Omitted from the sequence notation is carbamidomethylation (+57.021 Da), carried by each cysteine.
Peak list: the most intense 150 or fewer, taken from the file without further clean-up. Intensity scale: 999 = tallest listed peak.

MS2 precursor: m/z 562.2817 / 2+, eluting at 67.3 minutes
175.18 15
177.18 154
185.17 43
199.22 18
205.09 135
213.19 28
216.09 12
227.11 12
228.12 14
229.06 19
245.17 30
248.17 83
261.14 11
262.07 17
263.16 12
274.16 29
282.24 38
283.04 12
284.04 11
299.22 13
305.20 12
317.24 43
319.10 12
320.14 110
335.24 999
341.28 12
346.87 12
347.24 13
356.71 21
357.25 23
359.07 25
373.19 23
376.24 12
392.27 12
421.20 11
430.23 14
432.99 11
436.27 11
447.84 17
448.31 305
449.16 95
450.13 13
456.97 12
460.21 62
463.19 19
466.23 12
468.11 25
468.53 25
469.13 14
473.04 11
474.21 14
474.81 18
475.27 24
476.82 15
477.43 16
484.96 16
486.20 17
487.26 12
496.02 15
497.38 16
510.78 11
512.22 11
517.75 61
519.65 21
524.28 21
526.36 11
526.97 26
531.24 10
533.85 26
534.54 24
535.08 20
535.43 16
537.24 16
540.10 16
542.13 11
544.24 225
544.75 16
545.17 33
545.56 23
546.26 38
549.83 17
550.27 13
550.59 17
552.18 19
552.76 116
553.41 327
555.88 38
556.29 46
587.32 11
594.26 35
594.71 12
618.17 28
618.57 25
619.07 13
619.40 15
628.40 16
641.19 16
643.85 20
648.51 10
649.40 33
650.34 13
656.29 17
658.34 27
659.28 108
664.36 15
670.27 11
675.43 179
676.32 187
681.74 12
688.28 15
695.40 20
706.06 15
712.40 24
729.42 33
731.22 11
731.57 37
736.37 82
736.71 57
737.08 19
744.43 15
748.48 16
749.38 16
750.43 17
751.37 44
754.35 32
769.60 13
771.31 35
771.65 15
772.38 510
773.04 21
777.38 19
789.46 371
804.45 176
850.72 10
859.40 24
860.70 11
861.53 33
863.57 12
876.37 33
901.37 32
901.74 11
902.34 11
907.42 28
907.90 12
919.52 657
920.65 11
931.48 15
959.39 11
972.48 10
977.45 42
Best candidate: GFDENLISTK
P(correct): 99%
PTMs: none; Chemical formula: C49H78N12O18; Precursor mass error: -6.1 ppm; Intensity explained: 62%; Bonds covered: 7 of 9; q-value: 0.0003; Protein match: ABC transporter domain-containing protein (AB1Y20_005877, A0AB34J0P1); Protein positions: 247-256; Species: Prymnesium parvum; Order taken from the database: G1-F2, N5-L6
Fragment annotation: y2 at 248.17, y3 at 335.24, y4 at 448.31, y6 at 675.43, y7 at 804.45, y8 at 919.52, b2 at 205.09, b3 at 320.14, b4 at 449.16, b6 at 676.32, b7 at 789.46, b8 at 876.37, b9 at 977.45, y3-H2O at 317.24, b5-NH3 at 546.26, b6-NH3 at 659.28, b7-H2O at 771.31, b7-NH3 at 772.38, b8-NH3 at 859.40, a2 at 177.18, p-H2O^2+ at 553.41, b4 13C at 450.13, y8 13C at 920.65

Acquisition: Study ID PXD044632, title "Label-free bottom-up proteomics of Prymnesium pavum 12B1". Sample from Prymnesium parvum. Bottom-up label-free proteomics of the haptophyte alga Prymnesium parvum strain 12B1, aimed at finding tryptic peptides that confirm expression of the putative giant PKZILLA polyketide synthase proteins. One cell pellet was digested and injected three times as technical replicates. Sample conditions: strain: 12B1; material: lyophilized cell pellet; extract: tryptic peptides (urea/SDS lysate). The peptides result from digestion with trypsin. Mass spectrometer Orbitrap Fusion, fragmentation CID. Low-resolution MS/MS; allow 0.5 m/z on fragment masses.